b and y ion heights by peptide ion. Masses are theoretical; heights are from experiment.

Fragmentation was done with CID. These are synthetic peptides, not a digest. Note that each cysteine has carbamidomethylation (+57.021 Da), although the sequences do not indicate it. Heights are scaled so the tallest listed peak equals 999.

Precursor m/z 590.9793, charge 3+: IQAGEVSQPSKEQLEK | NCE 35
[242.150, 60] "b2"
[313.187, 20] "b3"
[479.764, 20] "y8^2"
[636.843, 20] "y11^2"
[729.875, 90] "y13^2"
[765.394, 999] "y14^2"
[829.423, 80] "y15^2"
[958.520, 20] "y8"

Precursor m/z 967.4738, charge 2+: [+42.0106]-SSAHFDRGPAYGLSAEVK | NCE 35
[375.224, 30] "y3"
[425.178, 110] "b4"
[446.261, 50] "y4"
[533.293, 110] "y5"
[534.747, 60] "b10^2"
[572.246, 70] "b5"
[616.278, 50] "b11^2"
[644.789, 230] "b12^2"
[646.377, 50] "y6"
[687.273, 380] "b6"
[701.331, 280] "b13^2"
[703.398, 120] "y7"
[744.847, 130] "b14^2"
[755.388, 30] "y14^2"
[780.365, 120] "b15^2"
[823.918, 90] "y15^2"
[843.374, 140] "b7"
[844.887, 999] "b16^2"
[859.436, 30] "y16^2"
[866.462, 100] "y8"
[894.421, 490] "b17^2"
[900.396, 80] "b8"
[902.952, 40] "y17^2"
[937.499, 40] "y9"
[997.449, 10] "b9"
[1034.552, 60] "y10"
[1068.486, 220] "b10"
[1091.573, 110] "y11"
[1231.549, 330] "b11"
[1247.674, 450] "y12"
[1288.571, 90] "b12"
[1362.701, 70] "y13"
[1401.655, 250] "b13"
[1488.687, 60] "b14"
[1509.770, 90] "y14"
[1559.724, 90] "b15"
[1646.828, 20] "y15"
[1688.766, 160] "b16"
[1787.835, 10] "b17"

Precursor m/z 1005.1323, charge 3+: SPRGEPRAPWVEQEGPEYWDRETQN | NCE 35
[341.193, 21] "b3"
[390.709, 64] "b7^2"
[398.215, 21] "b4"
[426.228, 21] "b8^2"
[527.257, 457] "b5"
[567.794, 21] "b10^2"
[617.328, 42] "b11^2"
[647.311, 202] "y5"
[681.849, 213] "b12^2"
[745.879, 64] "b13^2"
[762.338, 32] "y6"
[780.411, 21] "b7"
[810.400, 595] "b14^2"
[838.911, 96] "b15^2"
[887.437, 32] "b16^2"
[890.874, 21] "y14^2"
[940.408, 21] "y15^2"
[948.501, 42] "b9"
[951.958, 244] "b17^2"
[1033.490, 85] "b18^2"
[1081.974, 11] "y17^2"
[1111.480, 96] "y8"
[1117.493, 53] "y18^2"
[1126.530, 74] "b19^2"
[1134.580, 32] "b10"
[1184.043, 999] "b20^2"
[1195.543, 11] "y19^2"
[1240.523, 21] "y9"
[1244.070, 808] "y20^2"
[1337.576, 138] "y10"
[1377.139, 223] "b23^2"
[1394.597, 181] "y11"
[1523.640, 21] "y12"
[1651.698, 32] "y13"